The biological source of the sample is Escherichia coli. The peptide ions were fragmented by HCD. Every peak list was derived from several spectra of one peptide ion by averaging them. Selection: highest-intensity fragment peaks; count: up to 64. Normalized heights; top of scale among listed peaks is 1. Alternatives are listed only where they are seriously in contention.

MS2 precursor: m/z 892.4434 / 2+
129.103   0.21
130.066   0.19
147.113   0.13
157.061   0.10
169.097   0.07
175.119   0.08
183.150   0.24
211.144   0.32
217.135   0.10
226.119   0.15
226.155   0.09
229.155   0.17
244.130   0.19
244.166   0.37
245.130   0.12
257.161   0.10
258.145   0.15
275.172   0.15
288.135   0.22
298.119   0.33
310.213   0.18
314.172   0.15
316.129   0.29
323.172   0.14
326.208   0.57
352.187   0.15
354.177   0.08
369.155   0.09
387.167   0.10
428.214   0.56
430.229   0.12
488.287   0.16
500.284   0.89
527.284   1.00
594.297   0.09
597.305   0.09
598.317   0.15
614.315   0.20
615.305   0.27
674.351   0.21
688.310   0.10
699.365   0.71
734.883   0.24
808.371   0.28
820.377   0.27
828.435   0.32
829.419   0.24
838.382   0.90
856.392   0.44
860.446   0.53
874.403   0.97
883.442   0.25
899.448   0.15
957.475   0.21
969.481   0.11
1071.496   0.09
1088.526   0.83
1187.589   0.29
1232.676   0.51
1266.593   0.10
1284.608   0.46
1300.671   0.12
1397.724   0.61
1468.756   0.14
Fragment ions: {"y1": 147.113, "y2": 275.172, "y4": 500.284, "y5": 615.305, "y7": 828.435, "y8": 957.475, "y9": 1088.526, "y10": 1187.589, "y10(2+)": 594.297, "y11": 1300.671, "y12": 1397.724, "y12(2+)": 699.365, "y13": 1468.756, "y13(2+)": 734.883, "b2": 316.129, "b3": 387.167, "b5": 597.305, "b11": 1284.608, "y1-H2O": 129.103, "y2-H2O": 257.161, "y2-NH3": 258.145, "y9-NH3": 1071.496, "b2-H2O": 298.119, "b3-H2O": 369.155, "b11-H2O": 1266.593, "a2": 288.135, "precursor-H2O(2+)": 883.442, "int. AP": 169.097, "int. PL-CO": 183.150, "int. PL": 211.144, "int. PQ": 226.119, "int. PLV": 310.213, "int. PQQ": 354.177}
Shortlist: {"EWAPLVMEGRDPQQK": "almost certain, 99%"}
Mods: none; Chemical formula: C78H122N22O24S; Monoisotopic mass: 1782.8723 Da; Bonds covered: 11 of 14; Protein match: Malate:quinone oxidoreductase (mqo, P33940); Protein's organism: Escherichia coli; Stretches of unproven order: E1-W2, G9-R10, P12-Q13